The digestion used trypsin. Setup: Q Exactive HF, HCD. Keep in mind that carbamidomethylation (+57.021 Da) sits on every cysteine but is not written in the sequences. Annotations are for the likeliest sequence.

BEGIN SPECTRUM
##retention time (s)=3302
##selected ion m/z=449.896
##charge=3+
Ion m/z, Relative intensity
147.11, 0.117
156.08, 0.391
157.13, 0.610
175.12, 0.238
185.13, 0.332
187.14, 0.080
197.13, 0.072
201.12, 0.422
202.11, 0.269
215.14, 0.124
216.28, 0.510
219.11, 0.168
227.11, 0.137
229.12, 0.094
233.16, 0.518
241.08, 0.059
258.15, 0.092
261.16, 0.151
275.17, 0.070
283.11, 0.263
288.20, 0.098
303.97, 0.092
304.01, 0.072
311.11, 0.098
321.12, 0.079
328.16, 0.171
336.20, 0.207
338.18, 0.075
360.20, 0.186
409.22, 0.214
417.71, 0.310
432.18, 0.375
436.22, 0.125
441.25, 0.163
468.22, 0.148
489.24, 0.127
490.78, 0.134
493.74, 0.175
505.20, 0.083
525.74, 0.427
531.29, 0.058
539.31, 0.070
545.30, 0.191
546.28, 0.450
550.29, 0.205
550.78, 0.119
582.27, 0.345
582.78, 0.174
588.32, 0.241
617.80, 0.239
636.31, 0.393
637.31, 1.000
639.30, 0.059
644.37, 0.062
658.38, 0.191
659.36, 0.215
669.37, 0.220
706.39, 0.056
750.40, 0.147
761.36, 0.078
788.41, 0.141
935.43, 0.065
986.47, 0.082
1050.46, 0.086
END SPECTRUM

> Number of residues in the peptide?
Length: 11 residues.

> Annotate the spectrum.
157.13 → a2
175.12 → y1
185.13 → b2
338.18 → y2
409.22 → y3
436.22 → y7-CH4SO²⁺
468.22 → y7²⁺
493.74 → y8-CH4SO²⁺
505.20 → LDM[+15.9949]E internal
525.74 → y8²⁺
546.28 → y4
582.27 → y9²⁺
617.80 → y10²⁺
659.36 → y5
788.41 → y6
986.47 → y8-CH4SO
1050.46 → y8

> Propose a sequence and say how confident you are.
1) LALDM[+15.9949]EIHAYR (0.99)

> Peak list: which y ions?
y1, y2, y3, y4, y5, y6, y7, y8, y9 and y10.

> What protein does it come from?
Prelamin-A/C (LMNA, A0AAA9SIS5), residues 367 to 377.

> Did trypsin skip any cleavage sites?
None present.